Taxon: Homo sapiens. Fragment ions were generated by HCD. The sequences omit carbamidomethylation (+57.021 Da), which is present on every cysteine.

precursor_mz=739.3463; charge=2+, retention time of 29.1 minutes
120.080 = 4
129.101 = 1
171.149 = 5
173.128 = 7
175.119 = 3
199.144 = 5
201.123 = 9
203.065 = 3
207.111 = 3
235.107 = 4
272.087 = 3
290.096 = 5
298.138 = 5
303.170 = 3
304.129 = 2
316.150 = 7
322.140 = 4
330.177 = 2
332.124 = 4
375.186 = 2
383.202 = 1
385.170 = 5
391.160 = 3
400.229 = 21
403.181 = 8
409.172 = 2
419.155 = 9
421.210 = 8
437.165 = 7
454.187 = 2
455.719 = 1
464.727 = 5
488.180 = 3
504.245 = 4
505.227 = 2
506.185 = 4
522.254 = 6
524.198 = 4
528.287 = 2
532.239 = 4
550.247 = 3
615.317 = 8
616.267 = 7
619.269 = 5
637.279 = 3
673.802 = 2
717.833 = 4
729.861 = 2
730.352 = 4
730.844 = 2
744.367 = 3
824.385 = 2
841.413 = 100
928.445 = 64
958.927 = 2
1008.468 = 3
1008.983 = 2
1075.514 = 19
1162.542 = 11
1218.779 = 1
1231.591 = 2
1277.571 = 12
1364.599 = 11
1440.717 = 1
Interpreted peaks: immonium F = 120.080 | a2 = 173.128 | y1 = 175.119 | b2 = 201.123 | internal SD = 203.065 | internal SF-CO = 207.111 | internal SF = 235.107 | internal SDS-H2O = 272.087 | internal SDS = 290.096 | b3-H2O = 298.138 | internal SFS-H2O = 304.129 | b3 = 316.150 | internal SFS = 322.140 | a4 = 375.186 | y4-NH3 = 383.202 | b4-H2O = 385.170 | y4 = 400.229 | b4 = 403.181 | y8^2 = 421.210 | internal SDSF = 437.165 | y9-H2O^2 = 455.719 | y9^2 = 464.727 | a5 = 522.254 | y5 = 528.287 | b5-H2O = 532.239 | b5 = 550.247 | y6 = 615.317 | b6-H2O = 619.269 | b6 = 637.279 | y13-H2O^2 = 673.802 | y7 = 744.367 | y8-NH3 = 824.385 | y8 = 841.413 | y9 = 928.445 | y10 = 1075.514 | y11 = 1162.542 | y12 = 1277.571 | y13 = 1364.599
Leading candidate: ISDSFSPESQPGAR
Confidence in the match: 99%
Could also be: -
Modified residues: none; Elemental formula: C62H96N18O24; Theoretical neutral mass: 1476.6845 Da; Precursor error: -4.4 ppm; Intensity explained: 82%; Bonds covered: 11 of 13; Protein match: Protein prune homolog 2 (PRUNE2, Q8WUY3); Measured neutral mass: 1476.678 Da